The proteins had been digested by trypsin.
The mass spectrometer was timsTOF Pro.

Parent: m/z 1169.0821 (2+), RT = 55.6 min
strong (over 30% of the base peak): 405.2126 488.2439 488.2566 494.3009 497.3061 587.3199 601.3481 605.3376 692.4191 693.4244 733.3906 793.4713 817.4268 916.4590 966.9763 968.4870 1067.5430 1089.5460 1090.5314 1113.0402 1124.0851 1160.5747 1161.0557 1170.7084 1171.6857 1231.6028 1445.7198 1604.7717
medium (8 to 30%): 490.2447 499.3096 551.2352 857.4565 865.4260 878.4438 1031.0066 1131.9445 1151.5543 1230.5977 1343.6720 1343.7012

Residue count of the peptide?
Residue count: 19.

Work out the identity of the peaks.
405.2126 -> b3, 488.2566 -> b4-H2O, 587.3199 -> b5-H2O, 605.3376 -> b5, 692.4191 -> y6, 733.3906 -> b6, 793.4713 -> y7, 916.4590 -> y15^2, 966.9763 -> y16^2, 1031.0066 -> y17^2, 1067.5430 -> y9, 1089.5460 -> b9-H2O, 1090.5314 -> b9-NH3, 1160.5747 -> precursor-NH3^2, 1230.5977 -> y10, 1343.7012 -> y11, 1604.7717 -> y13

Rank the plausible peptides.
LYQTVQC[+57.0215]TIYC[+57.0215]NTPVHLAR
Estimated confidence: very high

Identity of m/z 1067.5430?
m/z 1067.5430, ion y9, the last 9 residues (CNTPVHLAR), charge 1+.